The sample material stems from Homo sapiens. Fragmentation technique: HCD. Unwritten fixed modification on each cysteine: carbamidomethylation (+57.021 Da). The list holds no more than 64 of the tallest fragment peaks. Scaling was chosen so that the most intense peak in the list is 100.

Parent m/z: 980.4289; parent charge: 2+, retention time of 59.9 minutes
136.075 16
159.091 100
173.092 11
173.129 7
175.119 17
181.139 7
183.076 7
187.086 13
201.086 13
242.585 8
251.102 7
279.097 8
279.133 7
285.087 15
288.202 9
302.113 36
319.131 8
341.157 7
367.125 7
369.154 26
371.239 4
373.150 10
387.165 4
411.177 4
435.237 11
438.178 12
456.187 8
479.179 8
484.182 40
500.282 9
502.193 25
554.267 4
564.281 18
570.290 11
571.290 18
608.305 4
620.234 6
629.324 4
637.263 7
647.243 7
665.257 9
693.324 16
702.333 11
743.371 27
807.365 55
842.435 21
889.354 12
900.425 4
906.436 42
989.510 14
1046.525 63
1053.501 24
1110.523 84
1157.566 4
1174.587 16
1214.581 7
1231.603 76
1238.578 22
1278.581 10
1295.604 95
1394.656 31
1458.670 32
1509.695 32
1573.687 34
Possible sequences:
  EAWDYGQGFVNEEM[Oxidation]IR (firm, 99%)
PTMs: oxidation on M14; Calculated mass: 1958.8469 Da; Protein match: NADH-cytochrome b5 reductase 3 (CYB5R3, P00387); Protein's organism: Homo sapiens; Neutral mass: 1958.843 Da
Peaks accounted for:
* 136.08 = immonium Y
* 159.09 = immonium W
* 173.09 = a2
* 175.12 = y1
* 183.08 = b2-H2O
* 201.09 = b2
* 251.10 = internal DY-CO
* 279.10 = internal DY
* 288.20 = y2
* 302.11 = internal WD
* 369.15 = b3-H2O
* 371.24 = y3-CH4SO
* 373.15 = internal AWD
* 387.17 = b3
* 435.24 = y3
* 484.18 = b4-H2O
* 500.28 = y4-CH4SO
* 502.19 = b4
* 564.28 = y4
* 629.32 = y5-CH4SO
* 637.26 = a5
* 647.24 = b5-H2O
* 665.26 = b5
* 693.32 = y5
* 743.37 = y6-CH4SO
* 807.37 = y6
* 842.44 = y7-CH4SO
* 889.35 = b8-H2O
* 906.44 = y7
* 989.51 = y8-CH4SO
* 1046.53 = y9-CH4SO
* 1053.50 = y8
* 1110.52 = y9
* 1174.59 = y10-CH4SO
* 1231.60 = y11-CH4SO
* 1238.58 = y10
* 1278.58 = y11-NH3
* 1295.60 = y11
* 1458.67 = y12
* 1509.70 = y13-CH4SO
* 1573.69 = y13